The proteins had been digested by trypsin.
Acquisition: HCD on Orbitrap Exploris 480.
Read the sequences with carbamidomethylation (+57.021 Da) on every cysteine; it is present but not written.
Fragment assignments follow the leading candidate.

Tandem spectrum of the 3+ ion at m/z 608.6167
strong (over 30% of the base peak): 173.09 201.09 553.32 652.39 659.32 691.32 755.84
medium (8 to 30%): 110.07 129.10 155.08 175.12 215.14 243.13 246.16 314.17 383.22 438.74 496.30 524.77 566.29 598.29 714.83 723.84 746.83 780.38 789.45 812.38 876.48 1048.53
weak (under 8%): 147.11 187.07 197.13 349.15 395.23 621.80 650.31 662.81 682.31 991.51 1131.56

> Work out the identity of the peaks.
immonium H = 110.07; a2 = 173.09; y1 = 175.12; int EG = 187.07; b2 = 201.09; int EI-CO = 215.14; int EI = 243.13; y2 = 246.16; b3 = 314.17; y3 = 383.22; y7 2+ = 395.23; y8 2+ = 438.74; y4 = 496.30; y10 2+ = 524.77; y5 = 553.32; y11-CH4SO 2+ = 566.29; y11 2+ = 598.29; y6 = 652.39; y13-CH4SO 2+ = 659.32; y12 2+ = 662.81; y13-H2O 2+ = 682.31; y13 2+ = 691.32; y14-CH4SO 2+ = 723.84; y14-H2O 2+ = 746.83; y14 2+ = 755.84; y15-CH4SO 2+ = 780.38; y7 = 789.45; y15 2+ = 812.38; y8 = 876.48; y9 = 991.51; y10 = 1048.53; y11-CH4SO = 1131.56

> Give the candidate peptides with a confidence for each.
AEIEGEM(+15.99)GDSHVGLHAR - 99%

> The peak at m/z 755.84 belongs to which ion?
The annotation at m/z 755.84 is y14 2+, which stands for the last 14 residues (EGEMGDSHVGLHAR), charge 2+.

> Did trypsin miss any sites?
Count: 0.

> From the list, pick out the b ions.
b2 and b3.

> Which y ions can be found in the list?
y1, y2, y3, y4, y5, y6, y7, y8, y9, y10, y11, y12, y13, y14 and y15.